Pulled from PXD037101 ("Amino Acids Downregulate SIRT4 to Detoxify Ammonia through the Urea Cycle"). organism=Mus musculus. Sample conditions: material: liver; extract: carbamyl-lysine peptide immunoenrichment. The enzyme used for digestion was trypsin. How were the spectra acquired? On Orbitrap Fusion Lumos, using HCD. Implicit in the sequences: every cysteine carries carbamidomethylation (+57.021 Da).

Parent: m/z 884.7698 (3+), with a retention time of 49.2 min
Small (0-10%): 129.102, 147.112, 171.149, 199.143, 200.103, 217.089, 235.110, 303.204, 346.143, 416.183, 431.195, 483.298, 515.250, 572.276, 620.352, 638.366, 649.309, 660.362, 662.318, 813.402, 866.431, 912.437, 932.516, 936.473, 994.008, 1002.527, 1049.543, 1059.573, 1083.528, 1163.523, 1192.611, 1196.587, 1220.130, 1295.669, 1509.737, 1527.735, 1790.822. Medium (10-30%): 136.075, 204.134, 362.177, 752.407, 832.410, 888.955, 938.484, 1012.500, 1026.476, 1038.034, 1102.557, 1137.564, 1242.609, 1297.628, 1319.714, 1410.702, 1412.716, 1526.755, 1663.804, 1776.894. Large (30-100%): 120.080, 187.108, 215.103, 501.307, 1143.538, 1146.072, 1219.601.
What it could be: {"DVFSEAQVLHNGLVMEMNHPTVGK": "99%"}
Chemical formula: C115H182N32O36S2
Monoisotopic mass: 2651.2836 Da
Bond coverage: 20 of 23
Observed mass: 2651.288 Da
Stretches of unproven order: D1-V2, E16-M17, P20-T21
Annotated peaks: a2 (187.11) | y5 (501.31) | imm. F (120.08) | b2 (215.10) | y10 (1143.54) | y21 2+ (1146.07) | y22 2+ (1219.60) | y19 2+ (1038.03) | y14 (1526.76) | y15 (1663.80) | y9 (1012.50) | y11 (1242.61) | y15 2+ (832.41) | y13 (1412.72) | b3 (362.18) | b13 (1410.70) | y20 2+ (1102.56) | b12 (1297.63) | y7 (752.41) | y2 (204.13) | y21-NH3 2+ (1137.56) | y16 2+ (888.96) | y16 (1776.89) | y17 2+ (938.48) | y14-NH3 (1509.74) | y1-H2O (129.10) | int FS (235.11) | y3 (303.20) | y18-NH3 2+ (994.01) | b12 2+ (649.31) | y6 (638.37) | y5-H2O (483.30) | int SEAQ (416.18) | y18 2+ (1002.53) | y8-NH3 (866.43) | y1 (147.11) | b4-H2O (431.20) | y22 3+ (813.40) | y10 2+ (572.28) | y6-H2O (620.35) | int AQ (200.10)